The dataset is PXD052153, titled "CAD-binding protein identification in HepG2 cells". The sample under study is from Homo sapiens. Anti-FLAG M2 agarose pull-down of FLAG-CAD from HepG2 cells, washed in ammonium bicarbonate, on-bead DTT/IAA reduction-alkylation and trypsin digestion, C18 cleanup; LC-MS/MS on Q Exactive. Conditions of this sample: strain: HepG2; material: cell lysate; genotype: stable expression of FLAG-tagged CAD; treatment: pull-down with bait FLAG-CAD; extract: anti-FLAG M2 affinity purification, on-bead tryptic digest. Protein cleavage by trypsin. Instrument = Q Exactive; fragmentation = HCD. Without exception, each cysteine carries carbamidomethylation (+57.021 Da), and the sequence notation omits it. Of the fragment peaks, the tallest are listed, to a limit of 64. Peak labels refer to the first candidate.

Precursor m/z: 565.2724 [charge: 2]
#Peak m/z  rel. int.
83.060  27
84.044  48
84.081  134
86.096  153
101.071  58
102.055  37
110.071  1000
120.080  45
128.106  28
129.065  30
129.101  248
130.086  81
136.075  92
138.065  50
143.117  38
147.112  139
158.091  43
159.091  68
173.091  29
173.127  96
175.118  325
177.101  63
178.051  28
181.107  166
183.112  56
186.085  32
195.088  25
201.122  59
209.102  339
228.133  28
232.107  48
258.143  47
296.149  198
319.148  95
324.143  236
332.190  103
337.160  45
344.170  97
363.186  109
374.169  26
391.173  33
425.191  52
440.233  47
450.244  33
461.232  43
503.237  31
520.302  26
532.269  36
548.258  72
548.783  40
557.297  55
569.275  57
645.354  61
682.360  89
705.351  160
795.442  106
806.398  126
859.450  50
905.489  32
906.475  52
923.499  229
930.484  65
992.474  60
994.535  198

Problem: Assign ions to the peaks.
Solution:
mz,ion
147.112,y1 +K
332.190,y3 +GQ
461.232,y4 +E
705.351,y6 +PF
806.398,y7 +T
992.474,y8 +W
324.143,b2 +HW
425.191,b3 +T
129.101,y1-H2O
130.086,y1-NH3
258.143,y2-NH3
296.149,a2
374.169,internal PFE
84.044,immonium E-H2O
84.081,immonium K-NH3
101.071,immonium Q
102.055,immonium E
110.071,immonium H
120.080,immonium F
159.091,immonium W

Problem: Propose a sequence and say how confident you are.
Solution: HWTPFEGQK
Conf.: confident, 99%

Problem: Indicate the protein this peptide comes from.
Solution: Multifunctional protein CAD (CAD, P27708), residues 1770 to 1778.

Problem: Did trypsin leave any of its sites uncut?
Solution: No missed sites.

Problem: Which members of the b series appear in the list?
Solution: b2 and b3.

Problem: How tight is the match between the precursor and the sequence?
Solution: The calculated m/z equals 565.2749; accordingly, the error equals -4.4 ppm.